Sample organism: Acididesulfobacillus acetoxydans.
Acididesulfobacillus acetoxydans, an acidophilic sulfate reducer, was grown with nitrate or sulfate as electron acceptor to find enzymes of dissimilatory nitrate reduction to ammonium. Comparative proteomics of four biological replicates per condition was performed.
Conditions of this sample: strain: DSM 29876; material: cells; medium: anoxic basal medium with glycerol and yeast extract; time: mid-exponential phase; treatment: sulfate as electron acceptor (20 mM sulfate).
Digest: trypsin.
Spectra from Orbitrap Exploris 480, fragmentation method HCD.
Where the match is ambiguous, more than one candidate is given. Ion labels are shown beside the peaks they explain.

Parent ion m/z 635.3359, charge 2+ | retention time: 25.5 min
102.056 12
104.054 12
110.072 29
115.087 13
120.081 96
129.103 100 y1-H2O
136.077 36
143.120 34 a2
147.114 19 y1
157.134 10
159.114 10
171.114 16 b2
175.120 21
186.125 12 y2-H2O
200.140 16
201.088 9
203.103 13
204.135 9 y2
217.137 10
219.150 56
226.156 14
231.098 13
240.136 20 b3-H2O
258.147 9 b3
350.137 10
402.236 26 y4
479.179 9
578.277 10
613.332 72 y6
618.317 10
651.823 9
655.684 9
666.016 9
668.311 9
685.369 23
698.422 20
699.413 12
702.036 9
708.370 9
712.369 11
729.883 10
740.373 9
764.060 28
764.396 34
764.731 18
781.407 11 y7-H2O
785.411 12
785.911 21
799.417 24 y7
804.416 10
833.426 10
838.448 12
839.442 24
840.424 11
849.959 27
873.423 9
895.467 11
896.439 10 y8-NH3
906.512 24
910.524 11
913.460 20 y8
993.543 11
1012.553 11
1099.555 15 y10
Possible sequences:
  GISVNWPNPTGK: firm, 99%
Monoisotopic mass: 1268.6513 Da; Mass error: +4.7 ppm; Explained intensity: 32%; Cleavages seen: 8 of 11; Source protein: Phosphate-binding protein (DEACI_0982, A0A8S0X3W3); Organism: Acididesulfobacillus acetoxydans